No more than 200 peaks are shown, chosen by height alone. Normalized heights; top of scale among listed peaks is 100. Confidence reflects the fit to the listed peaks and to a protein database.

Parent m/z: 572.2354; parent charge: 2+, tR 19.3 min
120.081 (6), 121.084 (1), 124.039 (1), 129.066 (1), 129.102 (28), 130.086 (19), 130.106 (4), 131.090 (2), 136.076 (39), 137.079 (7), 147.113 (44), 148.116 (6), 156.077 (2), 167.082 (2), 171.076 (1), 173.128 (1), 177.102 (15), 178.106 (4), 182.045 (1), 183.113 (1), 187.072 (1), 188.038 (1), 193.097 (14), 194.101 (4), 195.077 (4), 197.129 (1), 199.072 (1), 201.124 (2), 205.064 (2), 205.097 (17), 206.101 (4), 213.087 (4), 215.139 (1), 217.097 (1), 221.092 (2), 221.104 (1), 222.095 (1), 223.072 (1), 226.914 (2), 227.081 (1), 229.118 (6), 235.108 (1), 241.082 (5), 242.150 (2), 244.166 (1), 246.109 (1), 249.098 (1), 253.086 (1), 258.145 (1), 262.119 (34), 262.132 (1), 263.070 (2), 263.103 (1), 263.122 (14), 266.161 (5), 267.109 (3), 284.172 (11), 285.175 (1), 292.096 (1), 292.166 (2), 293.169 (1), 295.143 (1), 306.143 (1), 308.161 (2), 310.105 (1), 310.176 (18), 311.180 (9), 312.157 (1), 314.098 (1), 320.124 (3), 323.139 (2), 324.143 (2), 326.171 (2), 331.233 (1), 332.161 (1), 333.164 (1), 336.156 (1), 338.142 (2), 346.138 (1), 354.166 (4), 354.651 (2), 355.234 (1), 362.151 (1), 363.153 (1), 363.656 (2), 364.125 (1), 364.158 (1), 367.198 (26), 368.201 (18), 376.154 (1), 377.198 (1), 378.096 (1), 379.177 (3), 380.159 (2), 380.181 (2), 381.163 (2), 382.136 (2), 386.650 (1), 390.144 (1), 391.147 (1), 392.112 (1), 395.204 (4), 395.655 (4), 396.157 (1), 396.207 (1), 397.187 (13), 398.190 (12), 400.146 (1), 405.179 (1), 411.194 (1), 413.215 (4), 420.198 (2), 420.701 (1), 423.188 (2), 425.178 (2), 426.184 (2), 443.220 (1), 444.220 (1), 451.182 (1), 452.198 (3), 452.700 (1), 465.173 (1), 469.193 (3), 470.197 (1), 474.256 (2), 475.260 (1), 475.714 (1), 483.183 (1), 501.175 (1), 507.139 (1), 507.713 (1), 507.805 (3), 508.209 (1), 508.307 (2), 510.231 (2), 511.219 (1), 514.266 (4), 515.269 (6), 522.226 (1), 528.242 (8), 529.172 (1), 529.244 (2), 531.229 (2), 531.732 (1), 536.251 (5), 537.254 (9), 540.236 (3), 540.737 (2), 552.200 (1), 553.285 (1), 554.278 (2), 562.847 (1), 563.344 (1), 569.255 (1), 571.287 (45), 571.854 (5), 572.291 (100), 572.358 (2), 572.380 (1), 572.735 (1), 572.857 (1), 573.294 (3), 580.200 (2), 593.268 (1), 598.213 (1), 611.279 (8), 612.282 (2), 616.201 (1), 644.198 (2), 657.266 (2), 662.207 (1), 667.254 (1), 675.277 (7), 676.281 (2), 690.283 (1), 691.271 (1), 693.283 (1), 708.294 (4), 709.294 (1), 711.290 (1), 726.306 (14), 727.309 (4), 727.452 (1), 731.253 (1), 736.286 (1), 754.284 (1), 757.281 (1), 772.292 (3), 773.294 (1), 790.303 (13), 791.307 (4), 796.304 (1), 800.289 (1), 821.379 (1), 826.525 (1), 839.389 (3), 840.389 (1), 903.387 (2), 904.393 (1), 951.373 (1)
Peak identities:
147.113 y1 +K
284.172 y2 +H
413.215 y3 +E
528.242 y4 +D
675.277 y5 +M[Oxidation]
338.142 y5²⁺
790.303 y6 +D
395.655 y6²⁺
903.387 y7 +L
452.198 y7²⁺
241.082 b2 +[Gln->pyro-Glu]-QE
354.166 b3 +L
469.193 b4 +D
731.253 b6 +M[Oxidation]D
129.102 y1-H2O
130.086 y1-NH3
266.161 y2-H2O
395.204 y3-H2O
510.231 y4-H2O
511.219 y4-NH3
611.279 y5-CH4SO
657.266 y5-H2O
306.143 y5-CH4SO²⁺
726.306 y6-CH4SO
772.292 y6-H2O
363.656 y6-CH4SO²⁺
386.650 y6-H2O²⁺
839.389 y7-CH4SO
420.198 y7-CH4SO²⁺
507.713 y8-H2O²⁺
508.209 y8-NH3²⁺
223.072 b2-H2O
336.156 b3-H2O
451.182 b4-H2O
598.213 b5-H2O
667.254 b6-CH4SO
796.304 b7-CH4SO
213.087 a2
326.171 a3
540.236 precursor-CH4SO²⁺
364.125 int. DEH-H2O
376.154 int. LDM[Oxidation]
378.096 int. DM[Oxidation]D
382.136 int. DEH
392.112 int. M[Oxidation]DE
507.139 int. DM[Oxidation]DE
529.172 int. M[Oxidation]DEH
130.106 y1-H2O+i
131.090 y1-NH3+i
148.116 y1+i
285.175 y2+i
364.158 y6-CH4SO²⁺+i
396.157 y6²⁺+i
396.207 y3-H2O+i
420.701 y7-CH4SO²⁺+i
452.700 y7²⁺+i
470.197 b4+i
529.244 y4+i
540.737 precursor-CH4SO²⁺+i
612.282 y5-CH4SO+i
676.281 y5+i
727.309 y6-CH4SO+i
773.294 y6-H2O+i
791.307 y6+i
840.389 y7-CH4SO+i
904.393 y7+i
Leading candidate: [Gln->pyro-Glu]-QELDM[Oxidation]DEHK
Conf.: very strong
PTMs: cyclisation to pyroglutamate on the N-terminus and oxidation on M5; Molecular formula: C46H70N12O20S; Mass error: +1.1 ppm; Cleavages seen: 7 of 8; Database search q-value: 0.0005; From protein: Sodium/potassium-transporting ATPase subunit alpha (A4LAB2); Order not shown by the fragments: Q1-E2

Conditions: Material from Doryteuthis pealeii was analysed. Protein digestion was performed with trypsin. Recorded with HCD fragmentation (instrument: Orbitrap Exploris 480).